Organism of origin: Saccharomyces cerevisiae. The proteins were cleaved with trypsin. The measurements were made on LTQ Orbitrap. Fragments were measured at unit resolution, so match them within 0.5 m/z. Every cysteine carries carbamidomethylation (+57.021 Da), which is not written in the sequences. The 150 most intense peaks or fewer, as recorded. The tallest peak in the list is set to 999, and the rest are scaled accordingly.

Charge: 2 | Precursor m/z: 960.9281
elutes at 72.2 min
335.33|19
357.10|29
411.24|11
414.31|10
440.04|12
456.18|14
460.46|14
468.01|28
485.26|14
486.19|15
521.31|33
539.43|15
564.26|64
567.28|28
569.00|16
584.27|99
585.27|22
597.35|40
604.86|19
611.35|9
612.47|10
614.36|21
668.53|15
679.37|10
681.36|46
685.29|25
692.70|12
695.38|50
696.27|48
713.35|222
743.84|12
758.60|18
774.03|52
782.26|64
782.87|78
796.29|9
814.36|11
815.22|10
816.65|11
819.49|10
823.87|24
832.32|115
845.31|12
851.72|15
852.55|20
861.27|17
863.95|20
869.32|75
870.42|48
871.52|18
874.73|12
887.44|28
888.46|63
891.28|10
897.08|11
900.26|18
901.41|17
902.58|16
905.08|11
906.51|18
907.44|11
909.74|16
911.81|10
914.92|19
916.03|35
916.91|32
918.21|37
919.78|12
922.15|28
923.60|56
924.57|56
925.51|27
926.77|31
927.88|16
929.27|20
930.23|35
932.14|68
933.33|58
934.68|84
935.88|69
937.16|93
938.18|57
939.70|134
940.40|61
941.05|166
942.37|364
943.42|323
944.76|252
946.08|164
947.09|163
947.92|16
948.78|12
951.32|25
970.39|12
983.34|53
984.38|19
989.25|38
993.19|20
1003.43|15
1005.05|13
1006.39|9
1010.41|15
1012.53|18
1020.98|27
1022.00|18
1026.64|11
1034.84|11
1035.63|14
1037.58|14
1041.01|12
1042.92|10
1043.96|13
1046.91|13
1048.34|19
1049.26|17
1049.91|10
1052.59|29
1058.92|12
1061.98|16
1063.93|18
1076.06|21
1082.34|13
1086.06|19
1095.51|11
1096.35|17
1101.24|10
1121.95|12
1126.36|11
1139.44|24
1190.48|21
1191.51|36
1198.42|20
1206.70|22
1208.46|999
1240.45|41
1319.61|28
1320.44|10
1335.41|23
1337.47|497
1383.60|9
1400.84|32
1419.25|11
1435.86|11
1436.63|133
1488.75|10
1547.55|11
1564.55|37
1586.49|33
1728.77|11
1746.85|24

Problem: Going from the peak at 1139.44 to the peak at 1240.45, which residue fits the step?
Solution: Taking the difference yields 101.01, in agreement with threonine (T), residue mass 101.05.

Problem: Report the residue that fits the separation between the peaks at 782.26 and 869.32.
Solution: Taking the difference yields 87.06, in agreement with serine (S), residue mass 87.03.

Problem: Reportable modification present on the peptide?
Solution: No, none to report.

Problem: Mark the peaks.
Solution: 357.10 [b3]; 521.31 [y3]; 567.28 [b5-NH3]; 584.27 [b5]; 585.27 [b5 isotope]; 681.36 [y4]; 685.29 [a6]; 695.38 [b6-H2O]; 713.35 [b6]; 782.26 [y5]; 782.87 [y12^2+]; 832.32 [y13^2+]; 869.32 [y6]; 870.42 [y6 isotope]; 983.34 [y7]; 984.38 [y7 isotope]; 1052.59 [b9]; 1139.44 [b10]; 1190.48 [y9-H2O]; 1191.51 [y9-NH3]; 1208.46 [y9]; 1240.45 [b11]; 1319.61 [y10-H2O]; 1337.47 [y10]; 1436.63 [y11]; 1564.55 [y12]; 1746.85 [b14]

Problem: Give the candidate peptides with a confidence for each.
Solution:
1. AWVQVEPQNSTCWCR	99%

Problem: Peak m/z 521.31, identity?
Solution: Ion y3 is the peak at m/z 521.31: the last 3 residues (WCR), charge 1+.

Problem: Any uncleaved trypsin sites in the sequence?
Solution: No missed cleavages.

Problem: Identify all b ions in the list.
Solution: b3, b5, b6, b9, b10, b11 and b14.